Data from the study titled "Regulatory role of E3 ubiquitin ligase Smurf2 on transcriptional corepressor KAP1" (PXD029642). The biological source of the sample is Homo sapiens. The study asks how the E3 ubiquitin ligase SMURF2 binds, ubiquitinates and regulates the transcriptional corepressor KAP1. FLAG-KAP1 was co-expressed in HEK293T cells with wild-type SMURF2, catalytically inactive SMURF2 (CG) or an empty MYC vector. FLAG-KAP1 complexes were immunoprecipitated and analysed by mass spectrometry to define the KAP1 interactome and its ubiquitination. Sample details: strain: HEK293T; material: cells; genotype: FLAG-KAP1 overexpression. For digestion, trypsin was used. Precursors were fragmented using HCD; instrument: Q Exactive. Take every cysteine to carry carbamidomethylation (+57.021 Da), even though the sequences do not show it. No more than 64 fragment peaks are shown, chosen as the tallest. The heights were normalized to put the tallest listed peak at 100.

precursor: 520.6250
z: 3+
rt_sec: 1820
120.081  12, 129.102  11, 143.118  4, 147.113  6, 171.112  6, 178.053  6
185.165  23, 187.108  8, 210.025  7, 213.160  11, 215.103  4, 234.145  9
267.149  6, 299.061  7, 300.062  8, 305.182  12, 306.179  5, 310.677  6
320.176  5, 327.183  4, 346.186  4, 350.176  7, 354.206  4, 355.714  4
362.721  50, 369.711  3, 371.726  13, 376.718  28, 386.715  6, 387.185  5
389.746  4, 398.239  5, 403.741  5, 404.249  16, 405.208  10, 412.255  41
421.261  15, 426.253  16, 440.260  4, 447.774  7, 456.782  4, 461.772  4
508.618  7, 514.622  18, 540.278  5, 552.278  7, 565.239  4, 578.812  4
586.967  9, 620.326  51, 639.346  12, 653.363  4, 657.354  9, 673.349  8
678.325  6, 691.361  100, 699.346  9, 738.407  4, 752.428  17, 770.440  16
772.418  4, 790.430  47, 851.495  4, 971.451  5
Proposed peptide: EGKKDVLVATDVASK
Confidence: high, 99%
Alternatives: none found
PTMs: none; Chemical formula: C67H118N18O24; Monoisotopic mass: 1558.8566 Da; Explained intensity: 62%; Cleavages seen: 8 of 14; Taxon: Homo sapiens; Neutral mass: 1558.853 Da
Assigned peaks: y1 at 147.113; y2 at 234.145; y3 at 305.182; y4 at 404.249; y6 at 620.326; y7 at 691.361; y7^2 at 346.186; y8 at 790.430; b6 at 657.354; b7 at 770.440; b11^2 at 578.812; y1-H2O at 129.102; y7-H2O at 673.349; y8-H2O at 772.418; y8-H2O^2 at 386.715; b5-H2O at 540.278; b6-H2O at 639.346; b6-H2O^2 at 320.176; b7-H2O at 752.428; b7-H2O^2 at 376.718; b8-H2O at 851.495; b8-H2O^2 at 426.253; b9-H2O^2 at 461.772; precursor-H2O^3 at 514.622; int VA-CO at 143.118; int VA at 171.112; int VL-CO at 185.165; int DV-CO at 187.108; int VL at 213.160; int DV at 215.103; int VATD at 387.185